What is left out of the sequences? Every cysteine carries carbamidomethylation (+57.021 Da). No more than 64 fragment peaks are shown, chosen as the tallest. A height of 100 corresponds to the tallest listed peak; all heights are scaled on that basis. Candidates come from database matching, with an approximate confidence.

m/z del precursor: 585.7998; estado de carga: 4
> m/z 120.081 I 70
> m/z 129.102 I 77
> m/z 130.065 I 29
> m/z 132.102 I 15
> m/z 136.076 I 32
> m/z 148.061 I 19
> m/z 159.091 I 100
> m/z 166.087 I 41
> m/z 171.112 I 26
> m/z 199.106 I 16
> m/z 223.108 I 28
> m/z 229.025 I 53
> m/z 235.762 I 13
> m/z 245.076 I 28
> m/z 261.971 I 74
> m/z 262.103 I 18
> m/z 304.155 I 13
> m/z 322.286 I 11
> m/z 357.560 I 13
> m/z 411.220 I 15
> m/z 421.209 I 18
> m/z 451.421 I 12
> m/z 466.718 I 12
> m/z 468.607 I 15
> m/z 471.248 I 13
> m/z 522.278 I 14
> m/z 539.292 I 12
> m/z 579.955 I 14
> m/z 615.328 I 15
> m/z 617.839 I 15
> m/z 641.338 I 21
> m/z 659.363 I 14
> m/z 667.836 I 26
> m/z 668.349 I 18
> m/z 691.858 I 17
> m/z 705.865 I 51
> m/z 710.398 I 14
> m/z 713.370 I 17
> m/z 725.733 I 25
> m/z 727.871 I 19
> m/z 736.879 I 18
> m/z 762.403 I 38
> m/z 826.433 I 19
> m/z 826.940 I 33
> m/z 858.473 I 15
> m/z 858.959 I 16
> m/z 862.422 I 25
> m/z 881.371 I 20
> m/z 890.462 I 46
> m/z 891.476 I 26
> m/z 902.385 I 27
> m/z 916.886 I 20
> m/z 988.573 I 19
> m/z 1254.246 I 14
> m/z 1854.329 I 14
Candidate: KKFM[Oxidation]LFREANELQQWINE (90%)
Modifications: oxidation on M4; Calculated mass: 2339.1732 Da; Error: -1.3 ppm; Explained intensity: 37%; Cleavages seen: 8 of 17; Source protein: Spectrin alpha chain, non-erythrocytic 1 (SPTAN1, Q13813); Location: 1092-1109; Taxon: Homo sapiens; Measured neutral mass: 2339.170 Da; Residues the ladder does not order: F3-N10, W15-I16
Fragment assignments: 120.08 [imm. F], 129.10 [b2++], 148.06 [y1], 159.09 [imm. W], 245.08 [y2-NH3], 262.10 [y2], 641.34 [b10++], 705.87 [b11++], 762.40 [b12++], 826.43 [b13++], 826.94 [b13++ M+1], 890.46 [b14++]

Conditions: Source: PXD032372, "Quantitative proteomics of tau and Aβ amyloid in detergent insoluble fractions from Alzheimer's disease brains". Taxon: Homo sapiens. Experimental condition: material: frontal cortex; clinical group: Alzheimer's disease. Peptides were generated by digestion with Lys-N. The instrument in this experiment was Orbitrap Eclipse; ions were fragmented by HCD.